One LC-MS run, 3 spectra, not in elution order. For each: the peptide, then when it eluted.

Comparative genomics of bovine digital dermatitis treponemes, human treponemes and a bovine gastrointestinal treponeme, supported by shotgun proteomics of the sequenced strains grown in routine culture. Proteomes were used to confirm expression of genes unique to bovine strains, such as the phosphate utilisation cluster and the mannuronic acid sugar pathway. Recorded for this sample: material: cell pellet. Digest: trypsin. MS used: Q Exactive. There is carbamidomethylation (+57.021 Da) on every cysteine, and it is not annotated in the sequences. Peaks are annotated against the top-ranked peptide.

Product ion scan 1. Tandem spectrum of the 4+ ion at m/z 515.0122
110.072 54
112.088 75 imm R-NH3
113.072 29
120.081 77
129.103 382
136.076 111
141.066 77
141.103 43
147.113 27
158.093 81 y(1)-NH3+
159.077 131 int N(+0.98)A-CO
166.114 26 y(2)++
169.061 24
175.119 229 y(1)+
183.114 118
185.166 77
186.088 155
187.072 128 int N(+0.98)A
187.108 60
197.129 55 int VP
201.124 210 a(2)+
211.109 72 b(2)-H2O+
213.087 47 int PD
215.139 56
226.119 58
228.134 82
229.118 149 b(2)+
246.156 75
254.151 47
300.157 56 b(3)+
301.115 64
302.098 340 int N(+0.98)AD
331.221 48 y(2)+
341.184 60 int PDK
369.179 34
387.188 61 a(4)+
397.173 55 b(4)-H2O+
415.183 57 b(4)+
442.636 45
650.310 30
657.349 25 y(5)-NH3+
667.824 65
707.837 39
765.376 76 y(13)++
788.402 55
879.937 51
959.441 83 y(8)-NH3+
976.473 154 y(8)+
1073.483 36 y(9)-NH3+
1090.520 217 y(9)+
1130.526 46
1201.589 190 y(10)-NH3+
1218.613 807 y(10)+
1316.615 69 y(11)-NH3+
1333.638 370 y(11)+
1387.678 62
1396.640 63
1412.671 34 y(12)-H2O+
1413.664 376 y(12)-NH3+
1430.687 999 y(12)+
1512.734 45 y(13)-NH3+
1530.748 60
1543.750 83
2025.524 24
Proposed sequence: LN(+0.98)ADIVPDKNGNMTQNRR, 0.95
RT: 31.2 min

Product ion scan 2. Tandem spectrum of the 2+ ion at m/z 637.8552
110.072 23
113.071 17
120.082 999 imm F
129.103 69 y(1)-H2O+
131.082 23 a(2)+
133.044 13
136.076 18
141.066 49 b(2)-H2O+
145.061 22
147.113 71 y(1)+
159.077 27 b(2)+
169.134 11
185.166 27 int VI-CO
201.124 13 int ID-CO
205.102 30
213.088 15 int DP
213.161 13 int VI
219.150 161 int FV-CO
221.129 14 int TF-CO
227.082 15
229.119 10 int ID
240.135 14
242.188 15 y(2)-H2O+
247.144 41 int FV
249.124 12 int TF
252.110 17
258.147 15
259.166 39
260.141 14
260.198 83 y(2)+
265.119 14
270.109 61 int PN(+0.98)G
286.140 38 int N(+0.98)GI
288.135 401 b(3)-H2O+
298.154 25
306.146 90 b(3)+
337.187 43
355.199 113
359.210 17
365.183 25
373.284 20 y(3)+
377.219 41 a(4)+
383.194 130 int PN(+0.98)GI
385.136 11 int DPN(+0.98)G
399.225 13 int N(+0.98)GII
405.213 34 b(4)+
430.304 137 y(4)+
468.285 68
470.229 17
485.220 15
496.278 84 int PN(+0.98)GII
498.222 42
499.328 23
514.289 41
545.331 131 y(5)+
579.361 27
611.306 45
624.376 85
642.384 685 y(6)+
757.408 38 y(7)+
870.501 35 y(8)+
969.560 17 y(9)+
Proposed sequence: GTFVIDPN(+0.98)GIIK, 0.99
RT: 58.1 min

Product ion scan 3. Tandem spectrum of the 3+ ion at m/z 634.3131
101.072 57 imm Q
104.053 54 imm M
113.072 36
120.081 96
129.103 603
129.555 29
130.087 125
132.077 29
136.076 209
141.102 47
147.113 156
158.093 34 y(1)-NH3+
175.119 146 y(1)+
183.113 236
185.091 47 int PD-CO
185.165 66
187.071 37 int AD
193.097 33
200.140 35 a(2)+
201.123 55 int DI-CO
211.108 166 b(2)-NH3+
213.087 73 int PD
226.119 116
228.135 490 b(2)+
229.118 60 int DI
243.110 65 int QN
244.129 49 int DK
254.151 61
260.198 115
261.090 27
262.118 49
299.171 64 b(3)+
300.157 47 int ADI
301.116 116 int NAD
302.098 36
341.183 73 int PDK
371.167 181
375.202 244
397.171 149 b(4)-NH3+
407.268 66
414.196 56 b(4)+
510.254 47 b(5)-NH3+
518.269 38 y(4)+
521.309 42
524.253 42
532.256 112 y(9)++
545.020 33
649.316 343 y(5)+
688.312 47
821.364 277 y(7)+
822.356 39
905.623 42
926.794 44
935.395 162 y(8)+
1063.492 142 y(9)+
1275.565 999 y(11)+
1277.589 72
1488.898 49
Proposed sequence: LNADIVPDKNGN(+0.98)MTQNR, 0.85; else LNADIVPDKN(+0.98)GNMTQNR, 0.10
Too few site-determining ions to place the modification firmly.
RT: 37.5 min